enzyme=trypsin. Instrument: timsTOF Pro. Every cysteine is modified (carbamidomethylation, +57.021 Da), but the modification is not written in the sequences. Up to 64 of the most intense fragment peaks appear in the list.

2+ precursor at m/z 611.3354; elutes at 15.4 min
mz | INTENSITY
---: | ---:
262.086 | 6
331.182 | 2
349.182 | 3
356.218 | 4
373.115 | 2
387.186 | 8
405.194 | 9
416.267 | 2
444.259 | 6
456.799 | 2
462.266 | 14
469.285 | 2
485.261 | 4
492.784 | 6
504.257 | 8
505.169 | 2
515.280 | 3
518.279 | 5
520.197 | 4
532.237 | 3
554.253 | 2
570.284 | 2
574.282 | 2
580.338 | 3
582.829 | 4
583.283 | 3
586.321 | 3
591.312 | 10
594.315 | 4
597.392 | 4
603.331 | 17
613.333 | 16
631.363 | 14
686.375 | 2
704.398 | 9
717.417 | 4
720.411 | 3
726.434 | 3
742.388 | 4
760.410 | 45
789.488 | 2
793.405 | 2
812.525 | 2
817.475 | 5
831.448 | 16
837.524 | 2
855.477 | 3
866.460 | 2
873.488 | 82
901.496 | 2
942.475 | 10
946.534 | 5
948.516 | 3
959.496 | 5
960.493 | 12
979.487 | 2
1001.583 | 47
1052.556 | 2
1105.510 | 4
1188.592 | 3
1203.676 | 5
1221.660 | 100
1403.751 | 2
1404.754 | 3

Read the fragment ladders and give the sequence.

A precursor at m/z 611.3354 with charge 2+ means a neutral mass of 1220.656 Da.

Reading the y ions from the C-terminus, with water plus a proton (19.018) as the start:
y(n) 405.194: +386.176 = an unassigned stretch
y(n) 518.279: +113.085 = L/I
y(n) 631.363: +113.084 = L/I
y(n) 760.410: +129.047 = E
y(n) 873.488: +113.078 = L/I
y(n) 1001.583: +128.095 = K
Remaining mass between the last y ion and MH+: 220.08 = a gap that could be G + Y

The b series goes from the N-terminus, and its starting value is a proton (1.007):
b(n) 349.182: +348.175 = an unassigned stretch
b(n) 462.266: +113.084 = L/I
b(n) 591.312: +129.046 = E
b(n) 704.398: +113.086 = L/I
b(n) 817.475: +113.077 = L/I
b(n) 946.534: +129.059 = E
Remainder from the last b ion to MH+ minus water: 257.12 = a gap that could be A + W, or E + K, or E + Q

Together the steps give [gap 220.08]KLELLE[gap 257.12], with each open stretch written as its mass. Read L as L or I.

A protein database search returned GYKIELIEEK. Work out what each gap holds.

- GY: calculated 220.085, observed 220.08
- EK: calculated 257.138, observed 257.12
Total: 1220.665 Da calculated, 1220.656 Da from the precursor.

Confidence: confident
Ion assignments: 331.182: b3-H2O, 349.182: b3, 356.218: internal-IEL, 387.186: y3-H2O, 405.194: y3, 444.259: b4-H2O, 462.266: b4, 485.261: internal-ELIE, 492.784: y8-NH3(2+), 518.279: y4, 574.282: b5-NH3, 582.829: y9(2+), 591.312: b5, 631.363: y5, 686.375: b6-H2O, 704.398: b6, 742.388: y6-H2O, 760.410: y6, 789.488: a7, 817.475: b7, 855.477: y7-H2O, 873.488: y7, 946.534: b8, 1001.583: y8, 1221.660: precursor